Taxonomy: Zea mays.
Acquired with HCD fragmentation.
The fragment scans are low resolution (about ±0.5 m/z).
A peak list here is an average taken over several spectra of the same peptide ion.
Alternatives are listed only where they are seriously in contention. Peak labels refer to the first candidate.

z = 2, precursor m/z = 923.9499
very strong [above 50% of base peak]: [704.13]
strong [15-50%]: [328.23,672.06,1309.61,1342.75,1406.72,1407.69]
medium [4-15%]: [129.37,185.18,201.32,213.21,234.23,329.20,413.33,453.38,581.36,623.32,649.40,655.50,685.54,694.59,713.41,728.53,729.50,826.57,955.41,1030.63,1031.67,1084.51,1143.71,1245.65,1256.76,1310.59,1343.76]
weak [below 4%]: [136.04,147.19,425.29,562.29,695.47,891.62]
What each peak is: y1 = 147.19 | a2 = 185.18 | b2 = 213.21 | y2 = 234.23 | b3 = 328.23 | a4 = 413.33 | y12^2+ = 655.50 | y13^2+ = 704.13 | y7 = 713.41 | y8 = 826.57 | y9 = 955.41 | y10 = 1084.51 | y12 = 1309.61 | y12 M+1 = 1310.59 | y13 = 1406.72 | y13 M+1 = 1407.69
Likeliest peptide: LVDLPPQEEISGM(ox)GMSK (low) / LVDLPPQEEISGMGM(ox)SK (very low)
Too few site-determining ions to place the modification firmly.